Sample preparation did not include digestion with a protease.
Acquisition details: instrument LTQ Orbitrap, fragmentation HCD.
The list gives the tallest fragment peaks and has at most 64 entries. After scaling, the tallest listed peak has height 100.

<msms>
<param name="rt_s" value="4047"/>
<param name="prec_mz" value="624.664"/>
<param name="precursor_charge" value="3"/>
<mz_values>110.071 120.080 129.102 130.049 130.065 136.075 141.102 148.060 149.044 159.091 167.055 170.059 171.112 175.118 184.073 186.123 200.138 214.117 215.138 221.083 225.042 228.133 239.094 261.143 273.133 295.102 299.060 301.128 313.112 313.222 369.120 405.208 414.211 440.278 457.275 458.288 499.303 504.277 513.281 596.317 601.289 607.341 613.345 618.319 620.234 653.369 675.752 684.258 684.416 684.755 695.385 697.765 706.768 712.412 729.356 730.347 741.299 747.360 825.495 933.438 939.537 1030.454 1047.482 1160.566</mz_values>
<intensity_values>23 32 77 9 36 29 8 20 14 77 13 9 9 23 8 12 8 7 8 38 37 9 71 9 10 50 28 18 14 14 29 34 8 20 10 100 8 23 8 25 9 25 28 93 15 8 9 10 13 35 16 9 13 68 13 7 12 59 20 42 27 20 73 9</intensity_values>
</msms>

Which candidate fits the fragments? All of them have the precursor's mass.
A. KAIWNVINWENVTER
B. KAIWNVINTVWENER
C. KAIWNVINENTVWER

Answer: A (KAIWNVINWENVTER).

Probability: 0.99
Matched peaks:
  159.091 immonium W
  175.118 y1
  186.123 NV-28 internal
  200.138 b2
  214.117 NV internal
  228.133 IN internal
  273.133 WN-28 internal
  301.128 WN internal
  313.222 b3
  405.208 y3
  414.211 IWN internal
  499.303 b4
  504.277 y4
  513.281 IWNV internal
  596.317 b5-17
  601.289 y5-17
  613.345 b5
  618.319 y5
  684.416 a6
  695.385 b6-17
  712.412 b6
  729.356 y6-18
  747.360 y6
  825.495 b7
  933.438 y7
  939.537 b8
  1030.454 y8-17
  1047.482 y8
  1160.566 y9